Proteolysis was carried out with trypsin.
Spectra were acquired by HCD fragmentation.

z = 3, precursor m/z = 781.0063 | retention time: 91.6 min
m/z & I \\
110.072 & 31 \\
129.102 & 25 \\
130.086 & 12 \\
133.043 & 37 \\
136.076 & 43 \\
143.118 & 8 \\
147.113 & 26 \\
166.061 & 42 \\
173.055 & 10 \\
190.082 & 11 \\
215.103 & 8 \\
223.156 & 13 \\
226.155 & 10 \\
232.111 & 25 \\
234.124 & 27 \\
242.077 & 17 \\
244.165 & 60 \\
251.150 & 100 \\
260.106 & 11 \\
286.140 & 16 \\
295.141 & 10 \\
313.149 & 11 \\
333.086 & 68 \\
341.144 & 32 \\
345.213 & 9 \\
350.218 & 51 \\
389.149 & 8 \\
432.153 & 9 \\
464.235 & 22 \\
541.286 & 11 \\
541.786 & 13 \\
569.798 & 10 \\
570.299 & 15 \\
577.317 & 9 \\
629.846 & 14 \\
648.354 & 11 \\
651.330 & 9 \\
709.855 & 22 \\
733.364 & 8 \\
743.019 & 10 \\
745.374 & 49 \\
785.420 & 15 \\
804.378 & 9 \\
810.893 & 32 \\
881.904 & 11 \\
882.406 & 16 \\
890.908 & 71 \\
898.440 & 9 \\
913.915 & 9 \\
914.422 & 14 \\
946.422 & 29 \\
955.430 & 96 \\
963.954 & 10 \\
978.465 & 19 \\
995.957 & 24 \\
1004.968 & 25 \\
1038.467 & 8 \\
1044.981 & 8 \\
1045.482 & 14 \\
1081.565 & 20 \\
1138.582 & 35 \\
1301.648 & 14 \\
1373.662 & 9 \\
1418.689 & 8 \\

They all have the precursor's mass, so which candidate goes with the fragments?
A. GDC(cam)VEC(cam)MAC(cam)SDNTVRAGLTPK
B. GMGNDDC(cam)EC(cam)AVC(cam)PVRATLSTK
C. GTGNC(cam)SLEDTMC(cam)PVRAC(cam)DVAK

It is A, GDC(cam)VEC(cam)MAC(cam)SDNTVRAGLTPK. Compare the matched b and y ions: 13 for A, 1 for B and 1 for C.

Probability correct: 0.99
Labelled peaks: 955.430 = y17^2+ | 890.908 = y16^2+ | 333.086 = b3 | 244.165 = y2 | 745.374 = y14^2+ | 133.043 = imm. C(cam) | 810.893 = y15^2+ | 946.422 = y17-18^2+ | 147.113 = y1 | 129.102 = y1-18 | 232.111 = int(C(cam)V-28) | 1004.968 = y18^2+ | 995.957 = y18-18^2+ | 709.855 = y13^2+ | 882.406 = y16-18^2+ isotope | 629.846 = y12^2+ | 130.086 = y1-17 | 260.106 = int(C(cam)V) | 881.904 = y16-18^2+ | 226.155 = y2-18 | 173.055 = b2 | 345.213 = y3 | 577.317 = y11-18^2+ | 432.153 = b4 | 389.149 = int(C(cam)VE)